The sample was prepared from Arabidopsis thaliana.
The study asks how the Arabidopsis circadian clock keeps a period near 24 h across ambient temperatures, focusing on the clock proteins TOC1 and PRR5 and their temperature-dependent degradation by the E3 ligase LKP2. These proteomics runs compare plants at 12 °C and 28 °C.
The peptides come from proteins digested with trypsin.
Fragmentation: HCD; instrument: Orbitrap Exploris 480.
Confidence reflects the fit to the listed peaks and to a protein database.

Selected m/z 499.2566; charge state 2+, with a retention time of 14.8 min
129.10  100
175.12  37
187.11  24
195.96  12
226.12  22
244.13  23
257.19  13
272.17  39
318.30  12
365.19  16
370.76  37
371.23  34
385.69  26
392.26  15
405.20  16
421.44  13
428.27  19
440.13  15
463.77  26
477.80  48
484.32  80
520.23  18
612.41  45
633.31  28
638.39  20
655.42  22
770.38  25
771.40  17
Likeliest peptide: NLHLDETR
Assignment confidence: 99%
Mods: none | Formula: C41H68N14O15 | Precursor mass error: -0.2 ppm | Matched intensity: 18% | Backbone bonds with an ion: 5 of 7 | Order not fixed by the main ion series: N1-L2, E6-T7
Identified fragments:
175.12: y(1)
405.20: y(3)
520.23: y(4)
633.31: y(5)
385.69: y(6)^2+
365.19: b(3)